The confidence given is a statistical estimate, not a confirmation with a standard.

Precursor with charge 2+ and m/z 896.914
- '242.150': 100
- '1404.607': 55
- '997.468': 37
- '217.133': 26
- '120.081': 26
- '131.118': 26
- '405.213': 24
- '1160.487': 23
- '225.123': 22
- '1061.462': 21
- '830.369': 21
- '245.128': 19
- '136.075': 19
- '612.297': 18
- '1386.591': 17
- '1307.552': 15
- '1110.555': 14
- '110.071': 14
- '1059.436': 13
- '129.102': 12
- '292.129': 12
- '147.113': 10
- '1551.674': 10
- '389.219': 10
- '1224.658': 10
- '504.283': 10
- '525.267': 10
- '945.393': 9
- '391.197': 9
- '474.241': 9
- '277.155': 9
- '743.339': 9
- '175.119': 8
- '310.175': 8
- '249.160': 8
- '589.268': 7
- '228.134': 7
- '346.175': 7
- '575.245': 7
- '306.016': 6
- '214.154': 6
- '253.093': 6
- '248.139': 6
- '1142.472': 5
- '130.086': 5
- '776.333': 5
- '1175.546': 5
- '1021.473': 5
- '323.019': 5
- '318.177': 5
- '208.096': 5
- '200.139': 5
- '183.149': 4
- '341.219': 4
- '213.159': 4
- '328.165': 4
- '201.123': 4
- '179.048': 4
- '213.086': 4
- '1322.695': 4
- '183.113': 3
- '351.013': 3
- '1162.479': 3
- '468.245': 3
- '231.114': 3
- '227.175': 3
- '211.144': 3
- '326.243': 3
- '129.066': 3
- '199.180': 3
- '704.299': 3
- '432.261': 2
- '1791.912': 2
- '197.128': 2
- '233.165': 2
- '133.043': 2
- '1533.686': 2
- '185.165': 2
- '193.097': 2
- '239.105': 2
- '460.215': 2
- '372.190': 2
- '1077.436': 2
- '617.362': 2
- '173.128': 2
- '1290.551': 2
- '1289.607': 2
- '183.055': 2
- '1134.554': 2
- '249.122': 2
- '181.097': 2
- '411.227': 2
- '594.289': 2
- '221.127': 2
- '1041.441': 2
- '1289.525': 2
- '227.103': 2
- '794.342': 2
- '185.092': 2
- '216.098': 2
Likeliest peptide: IQFPFTNDSMSGGTYK
P(correct): 99%
Modified residues: none
Molecular formula: C80H117N19O26S
Calculated mass: 1791.8138 Da
Explained intensity: 58%
Bond coverage: 14 of 15
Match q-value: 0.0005
Taxon: Spodoptera frugiperda
Measured neutral mass: 1791.813 Da
Peak identities:
ion	m/z
y1	147.113
y2	310.175
y3	411.227
y4	468.245
y5	525.267
y6	612.297
y7	743.339
y8	830.369
y9	945.393
y10	1059.436
y11	1160.487
y12	1307.552
y13	1404.607
y14	1551.674
y14(2+)	776.333
b2	242.150
b3	389.219
y1-H2O	129.102
y1-NH3	130.086
y6-H2O	594.289
y11-H2O	1142.472
y13-H2O	1386.591
b2-NH3	225.123
b3-NH3	372.190
a2	214.154
int. TN	216.098
int. FP-CO	217.133
int. FT-CO	221.127
int. FT-H2O	231.114
int. FP	245.128
int. FT	249.122
int. PFT-H2O	328.165
int. PFT	346.175
int. PFTN	460.215
int. PFTND	575.245
imm(F)	120.081
imm(Y)	136.075

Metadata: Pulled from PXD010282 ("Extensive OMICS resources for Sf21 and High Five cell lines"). Organisms in this study: Spodoptera frugiperda and Trichoplusia ni. Recorded for this sample: strain: Sf21; material: cells; extract: tryptic peptides, high pH reversed-phase prefractionated; method: MaxQuant Andromeda peak list, HCD FTMS. Digestion of the proteins employed trypsin. Peaks come from MaxQuant's processed lists, in which most multiply charged fragments are given as 1+.